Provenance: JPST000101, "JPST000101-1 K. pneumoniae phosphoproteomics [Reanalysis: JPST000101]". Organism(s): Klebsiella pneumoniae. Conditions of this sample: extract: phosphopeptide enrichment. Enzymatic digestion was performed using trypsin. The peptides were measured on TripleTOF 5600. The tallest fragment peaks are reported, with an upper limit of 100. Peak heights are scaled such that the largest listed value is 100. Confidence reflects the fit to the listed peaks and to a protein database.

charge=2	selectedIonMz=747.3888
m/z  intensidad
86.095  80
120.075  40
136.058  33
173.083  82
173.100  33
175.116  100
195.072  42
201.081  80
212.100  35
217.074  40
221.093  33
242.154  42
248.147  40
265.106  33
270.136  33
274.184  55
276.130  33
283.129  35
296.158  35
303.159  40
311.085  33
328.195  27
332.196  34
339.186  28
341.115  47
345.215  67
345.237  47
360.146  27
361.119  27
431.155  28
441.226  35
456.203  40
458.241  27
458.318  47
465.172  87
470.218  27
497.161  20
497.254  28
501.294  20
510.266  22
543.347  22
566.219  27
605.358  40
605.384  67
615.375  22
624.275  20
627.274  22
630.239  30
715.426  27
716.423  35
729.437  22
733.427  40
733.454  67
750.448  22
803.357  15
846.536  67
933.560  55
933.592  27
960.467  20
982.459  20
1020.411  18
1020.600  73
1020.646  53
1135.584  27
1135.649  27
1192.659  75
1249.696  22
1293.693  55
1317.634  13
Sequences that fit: {"AETGDSSLQFIAVR": "almost certain"}
Modified residues: none
Intensity explained: 30%
Bonds covered: 10 of 13
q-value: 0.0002
Measured neutral mass: 1492.763 Da
Fragment assignments:
ion	m/z
imm. L/I	86.095
y1	175.116
y2	274.184
y3-17	328.195
y4	458.318
y5	605.384
b7-18	630.239
y6-17	716.423
y6	733.427
y7	846.536
y8	933.560
y9	1020.600
y11	1192.659
y12	1293.693